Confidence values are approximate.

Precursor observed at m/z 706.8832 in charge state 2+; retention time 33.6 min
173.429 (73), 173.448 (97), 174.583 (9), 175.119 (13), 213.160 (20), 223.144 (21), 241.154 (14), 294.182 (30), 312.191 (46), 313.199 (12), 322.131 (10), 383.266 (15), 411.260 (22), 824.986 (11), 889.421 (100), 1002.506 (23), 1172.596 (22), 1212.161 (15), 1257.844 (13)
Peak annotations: 175.119 = y1 +R | 889.421 = y7 | 1002.506 = y8 +I | 241.154 = b2 +[+26.0157]-IT | 312.191 = b3 +A | 411.260 = b4 +V | 223.144 = b2-H2O | 294.182 = b3-H2O | 213.160 = a2 | 383.266 = a4
Match: [+26.0157]-ITAVIPYYGYAR (prob. 35%)
Measured neutral mass: 1411.752 Da

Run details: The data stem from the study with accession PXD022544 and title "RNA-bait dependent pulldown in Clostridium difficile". Sample organism: Clostridioides difficile 630. The sample: strain: 630; material: cell lysate; extract: RNA-bait pull-down eluate (streptavidin beads). Proteins were cut into peptides with trypsin. Mass spectrometer Orbitrap Fusion, fragmentation HCD.